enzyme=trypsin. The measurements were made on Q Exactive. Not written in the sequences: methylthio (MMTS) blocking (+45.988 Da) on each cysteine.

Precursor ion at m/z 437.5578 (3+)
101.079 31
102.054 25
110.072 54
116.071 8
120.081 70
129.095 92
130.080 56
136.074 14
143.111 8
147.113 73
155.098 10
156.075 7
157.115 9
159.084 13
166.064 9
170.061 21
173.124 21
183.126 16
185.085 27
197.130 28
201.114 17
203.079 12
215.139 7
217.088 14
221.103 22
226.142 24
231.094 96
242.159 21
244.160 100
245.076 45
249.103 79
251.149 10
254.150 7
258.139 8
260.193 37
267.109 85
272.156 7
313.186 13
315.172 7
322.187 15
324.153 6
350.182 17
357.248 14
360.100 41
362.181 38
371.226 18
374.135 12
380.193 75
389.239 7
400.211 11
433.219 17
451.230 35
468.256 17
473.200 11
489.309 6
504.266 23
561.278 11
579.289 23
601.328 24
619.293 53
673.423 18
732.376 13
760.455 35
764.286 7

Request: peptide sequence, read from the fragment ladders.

Taking the precursor at m/z 437.5578 with its charge of 3+, we get a neutral mass of 1309.652 Da.

Start at 19.018 (water plus a proton) and follow the y series from the C-terminus:
y1 147.113: +128.095 = K
y3 389.239: +242.126 = a gap consistent with E + L/I, or K + N
y4 504.266: +115.027 = D
y5 619.293: +115.027 = D
y6 732.376: +113.083 = L/I
Remainder from the last y ion to MH+: 578.28 = a gap that this step does not resolve

Reading from the N-terminal end, the b series starts at a proton (1.007):
b2 267.109: +266.102 = a gap consistent with E + H
b3 380.193: +113.084 = L/I
b4 451.230: +71.037 = A
b5 579.289: +128.059 = Q

From these steps alone: {266.102}LAQLDD{242.126}K. I and L are not distinguished.

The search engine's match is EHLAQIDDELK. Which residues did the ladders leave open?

266.102 Da is EH, whose residues add up to 266.102.
242.126 Da is EL, whose residues add up to 242.127.
The whole peptide comes to 1309.651 Da, against 1309.652 measured.

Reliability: firm, 99%
Interpreted peaks: 147.113 [y1] | 389.239 [y3] | 504.266 [y4] | 619.293 [y5] | 732.376 [y6] | 267.109 [b2] | 380.193 [b3] | 451.230 [b4] | 579.289 [b5] | 371.226 [y3-H2O] | 362.181 [b3-H2O] | 433.219 [b4-H2O] | 561.278 [b5-H2O] | 102.054 [a1] | 313.186 [internal LAQ] | 322.187 [internal HLA] | 110.072 [imm(H)]